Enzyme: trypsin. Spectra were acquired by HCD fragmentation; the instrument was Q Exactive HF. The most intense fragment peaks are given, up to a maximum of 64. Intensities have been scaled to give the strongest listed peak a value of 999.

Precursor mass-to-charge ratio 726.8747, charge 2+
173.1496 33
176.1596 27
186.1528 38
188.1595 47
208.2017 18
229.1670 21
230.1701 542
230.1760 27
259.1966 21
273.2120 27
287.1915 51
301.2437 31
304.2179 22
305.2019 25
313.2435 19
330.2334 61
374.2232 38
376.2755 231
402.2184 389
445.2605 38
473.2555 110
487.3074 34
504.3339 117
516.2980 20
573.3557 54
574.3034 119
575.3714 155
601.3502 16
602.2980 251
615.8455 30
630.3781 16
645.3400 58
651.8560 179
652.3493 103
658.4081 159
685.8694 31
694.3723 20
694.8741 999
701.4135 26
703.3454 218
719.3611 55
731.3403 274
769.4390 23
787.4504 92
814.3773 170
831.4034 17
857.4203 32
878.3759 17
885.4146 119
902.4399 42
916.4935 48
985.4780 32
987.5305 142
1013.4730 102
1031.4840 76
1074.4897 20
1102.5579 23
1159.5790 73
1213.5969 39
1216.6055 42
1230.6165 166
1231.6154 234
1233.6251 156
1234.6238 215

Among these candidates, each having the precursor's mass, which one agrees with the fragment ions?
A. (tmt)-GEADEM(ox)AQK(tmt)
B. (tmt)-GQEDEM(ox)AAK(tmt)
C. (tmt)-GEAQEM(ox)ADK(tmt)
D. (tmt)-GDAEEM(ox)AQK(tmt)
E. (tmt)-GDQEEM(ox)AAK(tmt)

Best fit: D
b and y ions matched: 7 for A, 2 for B, 2 for C, 9 for D and 3 for E.

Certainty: almost certain
Marked peaks: intact tag = 230.1701; a1+ = 259.1966; b1+ = 287.1915; a2+ = 374.2232; y1+ = 376.2755; b2+ = 402.2184; a3+ = 445.2605; b3+ = 473.2555; y2-NH3+ = 487.3074; y2+ = 504.3339; a4+ = 574.3034; y3+ = 575.3714; b4+ = 602.2980; y4-CH4SO+ = 658.4081; precursor-CH4SO++ = 694.8741; a5+ = 703.3454; b5+ = 731.3403; y5-CH4SO+ = 787.4504; b6-CH4SO+ = 814.3773; b6+ = 878.3759; b7-CH4SO+ = 885.4146; y6-CH4SO+ = 916.4935; y7-CH4SO+ = 987.5305; b8-CH4SO+ = 1013.4730; y8-CH4SO+ = 1102.5579